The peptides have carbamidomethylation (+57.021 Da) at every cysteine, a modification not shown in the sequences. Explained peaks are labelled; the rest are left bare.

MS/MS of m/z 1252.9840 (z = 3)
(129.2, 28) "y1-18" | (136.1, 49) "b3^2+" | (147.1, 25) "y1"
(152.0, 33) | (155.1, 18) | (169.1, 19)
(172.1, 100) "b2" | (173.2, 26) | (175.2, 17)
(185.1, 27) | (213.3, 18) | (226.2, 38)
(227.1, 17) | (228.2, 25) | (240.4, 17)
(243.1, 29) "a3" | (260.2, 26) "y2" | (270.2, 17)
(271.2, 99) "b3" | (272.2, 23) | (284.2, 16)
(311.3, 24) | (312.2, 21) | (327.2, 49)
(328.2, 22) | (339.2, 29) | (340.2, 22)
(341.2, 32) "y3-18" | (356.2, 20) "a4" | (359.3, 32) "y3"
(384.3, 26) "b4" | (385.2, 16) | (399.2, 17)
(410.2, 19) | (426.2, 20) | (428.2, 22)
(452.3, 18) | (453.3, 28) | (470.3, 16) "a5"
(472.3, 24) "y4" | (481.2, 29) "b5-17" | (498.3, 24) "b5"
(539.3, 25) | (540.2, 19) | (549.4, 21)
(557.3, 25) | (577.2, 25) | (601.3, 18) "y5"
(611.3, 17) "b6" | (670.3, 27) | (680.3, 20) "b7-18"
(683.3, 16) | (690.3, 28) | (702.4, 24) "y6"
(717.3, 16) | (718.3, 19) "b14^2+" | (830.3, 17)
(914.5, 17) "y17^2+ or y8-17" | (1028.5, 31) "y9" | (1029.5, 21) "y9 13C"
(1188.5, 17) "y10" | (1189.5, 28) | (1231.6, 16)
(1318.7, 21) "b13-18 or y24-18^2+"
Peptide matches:
- GNVINLSLGFSHPVDHQLPAGITAECPTQTEIVLK via the M+1 peak (75%)
- GNVINLSLGFSHPVDHQ(deam)LPAGITAECPTQTEIVLK (10%)
- GNVINLSLGFSHPVDHQLPAGITAECPTQ(deam)TEIVLK (5%)
Source protein: Large ribosomal subunit protein uL6 (rplF, P0AG57); Location: 100-134; Protein's organism: Escherichia coli; Observed mass: 3755.930 Da (M+1 peak)

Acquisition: In terms of species, the sample is from Escherichia coli. Sample conditions: material: cell pellet; medium: Mueller-Hinton II broth; time: overnight culture. Protease used: trypsin. Acquired on Orbitrap Fusion Lumos with HCD. Fragment m/z values are accurate only to about 0.5.